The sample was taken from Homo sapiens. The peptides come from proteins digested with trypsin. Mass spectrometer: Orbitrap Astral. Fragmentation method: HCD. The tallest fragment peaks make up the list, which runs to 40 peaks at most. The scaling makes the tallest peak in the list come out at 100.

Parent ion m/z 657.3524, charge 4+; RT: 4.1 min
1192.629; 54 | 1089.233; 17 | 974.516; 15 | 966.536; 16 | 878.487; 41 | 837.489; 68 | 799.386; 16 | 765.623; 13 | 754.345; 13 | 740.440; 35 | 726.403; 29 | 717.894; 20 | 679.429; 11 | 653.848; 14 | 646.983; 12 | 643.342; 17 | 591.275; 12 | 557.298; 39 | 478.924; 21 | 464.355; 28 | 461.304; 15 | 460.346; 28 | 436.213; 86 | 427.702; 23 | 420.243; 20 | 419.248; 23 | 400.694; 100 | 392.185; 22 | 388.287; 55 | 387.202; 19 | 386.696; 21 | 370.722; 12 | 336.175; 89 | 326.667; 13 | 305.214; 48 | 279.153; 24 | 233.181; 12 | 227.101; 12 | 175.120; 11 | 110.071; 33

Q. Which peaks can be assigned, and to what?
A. y1 +R = 175.120, y6 = 740.440, y6^2 = 370.722, y7 +P = 837.489, y7^2 = 419.248, y8 +E = 966.536, y10 +PE = 1192.629, y12^2 +MK[+304.2071] = 878.487, b1 +[+304.2071]-D = 420.243, b2 +H = 557.298, b2^2 = 279.153, b3^2 +N = 336.175, b4^2 +E = 400.694, b5^2 +A = 436.213, b7^2 +MK[+304.2071] = 717.894, b7^3 = 478.924, b4-NH3^2 = 392.185, b5-NH3^2 = 427.702, a3 = 643.342, int(PE) = 227.101, immonium H = 110.071, whole tag = 305.214

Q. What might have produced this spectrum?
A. [+304.2071]-DHNEAMK[+304.2071]PEEPPQNLLR
Confidence in the match: confident

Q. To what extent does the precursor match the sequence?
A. By calculation the m/z is 657.3530, which means an error of -1.0 ppm.